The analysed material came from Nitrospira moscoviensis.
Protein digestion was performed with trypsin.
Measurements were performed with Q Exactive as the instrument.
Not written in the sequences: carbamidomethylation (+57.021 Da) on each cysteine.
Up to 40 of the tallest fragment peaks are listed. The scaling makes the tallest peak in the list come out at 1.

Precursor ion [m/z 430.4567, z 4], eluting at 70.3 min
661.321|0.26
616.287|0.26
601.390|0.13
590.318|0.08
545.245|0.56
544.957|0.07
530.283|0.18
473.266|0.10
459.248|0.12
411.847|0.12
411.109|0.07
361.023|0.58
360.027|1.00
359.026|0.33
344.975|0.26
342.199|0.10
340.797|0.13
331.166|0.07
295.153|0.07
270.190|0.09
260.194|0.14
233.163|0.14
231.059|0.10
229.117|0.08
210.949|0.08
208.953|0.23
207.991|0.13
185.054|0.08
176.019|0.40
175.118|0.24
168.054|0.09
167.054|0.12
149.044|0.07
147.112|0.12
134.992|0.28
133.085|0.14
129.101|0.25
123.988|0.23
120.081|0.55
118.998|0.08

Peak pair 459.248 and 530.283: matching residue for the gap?
For a gap of 71.035, the match is alanine (A), with residue mass 71.037.

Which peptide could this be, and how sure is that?
RLCDAIDDVMAFHR
Confidence: 99%

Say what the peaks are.
y1 (175.12); y3 (459.25); y4 (530.28); y5 (661.32); y5 2+ (331.17); b2 (270.19); b4 (545.25); b5 (616.29); y2-NH3 (295.15); imm. F (120.08)

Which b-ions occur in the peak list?
b2, b4 and b5.